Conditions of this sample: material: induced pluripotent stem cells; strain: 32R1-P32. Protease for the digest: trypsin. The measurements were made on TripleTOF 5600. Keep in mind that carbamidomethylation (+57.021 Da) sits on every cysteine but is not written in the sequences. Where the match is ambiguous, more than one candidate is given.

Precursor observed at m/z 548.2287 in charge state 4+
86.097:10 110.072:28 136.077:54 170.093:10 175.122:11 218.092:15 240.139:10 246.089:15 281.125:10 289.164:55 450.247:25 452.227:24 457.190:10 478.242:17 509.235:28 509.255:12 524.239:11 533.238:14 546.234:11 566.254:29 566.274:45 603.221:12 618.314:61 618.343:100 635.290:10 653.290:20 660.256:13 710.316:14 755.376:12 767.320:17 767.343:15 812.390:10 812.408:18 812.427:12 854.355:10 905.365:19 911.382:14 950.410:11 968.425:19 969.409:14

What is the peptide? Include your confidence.
NMGGPYGGGNYGPGGSGGSGGYGGR
Estimated confidence: near certain

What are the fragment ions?
m/z 175.122: y(1) +R
m/z 289.164: y(3) +GG
m/z 452.227: y(4) +Y
m/z 509.255: y(5) +G
m/z 566.274: y(6) +G
m/z 653.290: y(7) +S
m/z 710.316: y(8) +G
m/z 767.343: y(9) +G
m/z 911.382: y(11) +GS
m/z 968.425: y(12) +G
m/z 533.238: y(13)^2 +P
m/z 246.089: b(2) +NM
m/z 457.190: b(5) +GGP
m/z 905.365: b(10)
m/z 635.290: y(7)-18
m/z 950.410: y(12)-18
m/z 524.239: y(13)-18^2
m/z 603.221: b(6)-17
m/z 660.256: b(7)-17
m/z 218.092: a(2)
m/z 546.234: internal PYGGGN
m/z 136.077: imm. Y

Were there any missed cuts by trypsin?
No, none.

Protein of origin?
Heterogeneous nuclear ribonucleoproteins A2/B1 (HNRNPA2B1, P22626), residues 326 to 350.